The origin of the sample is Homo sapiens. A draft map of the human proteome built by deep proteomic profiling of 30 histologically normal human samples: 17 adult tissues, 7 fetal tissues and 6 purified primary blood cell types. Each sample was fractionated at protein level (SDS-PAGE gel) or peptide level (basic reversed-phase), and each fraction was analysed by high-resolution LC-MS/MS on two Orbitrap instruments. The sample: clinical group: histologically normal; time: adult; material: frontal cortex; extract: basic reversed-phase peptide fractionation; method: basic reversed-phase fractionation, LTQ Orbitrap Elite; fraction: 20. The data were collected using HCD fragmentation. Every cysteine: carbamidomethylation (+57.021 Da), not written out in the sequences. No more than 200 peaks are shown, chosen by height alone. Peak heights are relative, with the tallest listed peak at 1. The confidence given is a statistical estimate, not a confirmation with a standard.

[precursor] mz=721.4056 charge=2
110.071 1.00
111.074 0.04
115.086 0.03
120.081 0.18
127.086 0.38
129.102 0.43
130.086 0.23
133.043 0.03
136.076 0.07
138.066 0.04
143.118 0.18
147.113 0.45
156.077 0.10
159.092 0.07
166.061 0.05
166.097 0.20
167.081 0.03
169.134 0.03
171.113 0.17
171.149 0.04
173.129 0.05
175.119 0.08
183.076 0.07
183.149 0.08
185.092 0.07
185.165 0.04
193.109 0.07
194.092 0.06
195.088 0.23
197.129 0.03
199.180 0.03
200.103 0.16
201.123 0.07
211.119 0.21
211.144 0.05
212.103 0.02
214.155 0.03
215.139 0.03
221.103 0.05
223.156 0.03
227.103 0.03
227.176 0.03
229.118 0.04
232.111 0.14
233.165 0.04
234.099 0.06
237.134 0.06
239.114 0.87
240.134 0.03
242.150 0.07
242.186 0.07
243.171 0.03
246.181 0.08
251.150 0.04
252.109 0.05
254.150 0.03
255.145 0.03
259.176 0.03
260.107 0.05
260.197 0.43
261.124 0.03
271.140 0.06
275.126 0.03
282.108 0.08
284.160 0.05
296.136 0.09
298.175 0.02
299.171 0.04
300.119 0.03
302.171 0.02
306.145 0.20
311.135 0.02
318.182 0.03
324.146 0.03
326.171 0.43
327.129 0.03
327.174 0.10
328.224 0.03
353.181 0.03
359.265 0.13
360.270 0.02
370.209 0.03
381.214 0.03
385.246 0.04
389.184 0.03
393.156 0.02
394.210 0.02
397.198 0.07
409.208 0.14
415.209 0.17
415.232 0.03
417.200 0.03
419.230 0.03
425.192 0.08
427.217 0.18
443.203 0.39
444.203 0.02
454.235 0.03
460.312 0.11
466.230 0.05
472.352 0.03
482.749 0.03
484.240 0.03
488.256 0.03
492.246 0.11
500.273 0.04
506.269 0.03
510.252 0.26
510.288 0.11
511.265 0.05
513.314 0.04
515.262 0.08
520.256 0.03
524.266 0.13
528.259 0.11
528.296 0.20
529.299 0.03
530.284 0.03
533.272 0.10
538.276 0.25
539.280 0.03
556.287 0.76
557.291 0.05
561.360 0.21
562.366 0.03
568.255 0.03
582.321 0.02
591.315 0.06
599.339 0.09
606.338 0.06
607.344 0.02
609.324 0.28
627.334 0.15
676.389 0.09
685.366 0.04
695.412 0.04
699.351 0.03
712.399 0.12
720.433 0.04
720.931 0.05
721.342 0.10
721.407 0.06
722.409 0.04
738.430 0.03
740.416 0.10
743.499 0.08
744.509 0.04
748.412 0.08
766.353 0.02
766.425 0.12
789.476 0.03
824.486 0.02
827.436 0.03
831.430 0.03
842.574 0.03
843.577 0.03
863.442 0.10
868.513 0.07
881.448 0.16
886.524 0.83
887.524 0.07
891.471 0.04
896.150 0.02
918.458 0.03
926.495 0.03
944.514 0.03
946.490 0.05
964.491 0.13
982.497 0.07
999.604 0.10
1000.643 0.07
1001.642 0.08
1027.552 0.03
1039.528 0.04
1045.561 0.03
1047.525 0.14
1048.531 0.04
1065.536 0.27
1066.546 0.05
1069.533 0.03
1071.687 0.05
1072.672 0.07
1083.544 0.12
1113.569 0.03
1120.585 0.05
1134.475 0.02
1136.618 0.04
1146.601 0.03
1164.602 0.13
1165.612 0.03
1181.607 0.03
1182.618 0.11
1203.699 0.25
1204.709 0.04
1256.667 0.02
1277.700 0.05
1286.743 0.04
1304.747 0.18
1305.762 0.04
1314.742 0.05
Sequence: HTGFIPLDTTVLK (confident)
Calculated monoisotopic mass: 1440.7977 Da
Cleavages seen: 12 of 12
Source protein: Auxilin (DNAJC6, O75061)
Residues: 326-338
Taxon: Homo sapiens
Interpreted peaks: 110.071 (imm. H), 111.074 (imm. H 13C), 120.081 (imm. F), 129.102 (y1-H2O), 130.086 (y1-NH3), 147.113 (y1), 173.129 (internal TV-CO), 183.149 (internal IP-CO), 201.123 (internal TV), 211.119 (a2), 211.144 (internal IP), 221.103 (b2-H2O), 229.118 (internal LD), 239.114 (b2), 242.186 (y2-H2O), 243.171 (y2-NH3), 260.197 (y2), 284.160 (internal TTV-H2O), 296.136 (b3), 302.171 (internal TTV), 306.145 (internal TGF), 318.182 (internal GFI), 326.171 (internal PLD), 327.174 (internal PLD 13C), 359.265 (y3), 360.270 (y3 13C), 415.209 (a4), 415.232 (internal GFIP), 417.200 (internal DTTV), 419.230 (internal TGFI), 425.192 (b4-H2O), 427.217 (internal PLDT), 443.203 (b4), 444.203 (b4 13C), 460.312 (y4), 482.749 (b9-H2O^2), 528.296 (a5), 529.299 (a5 13C), 533.272 (b10-H2O^2), 538.276 (b5-H2O), 539.280 (b5-H2O 13C), 556.287 (b5), 557.291 (b5 13C), 561.360 (y5), 562.366 (y5 13C), 627.334 (internal PLDTTV), 676.389 (y6), 712.399 (parent-H2O^2), 721.407 (parent^2), 738.430 (a7), 748.412 (b7-H2O), 766.425 (b7), 789.476 (y7), 863.442 (b8-H2O), 868.513 (y8-H2O), 881.448 (b8), 886.524 (y8), 887.524 (y8 13C), 964.491 (b9-H2O), 982.497 (b9), 999.604 (y9), 1065.536 (b10-H2O), 1066.546 (b10-H2O 13C), 1083.544 (b10), 1164.602 (b11-H2O), 1165.612 (b11-H2O 13C), 1182.618 (b11), 1203.699 (y11), 1204.709 (y11 13C), 1286.743 (y12-H2O), 1304.747 (y12)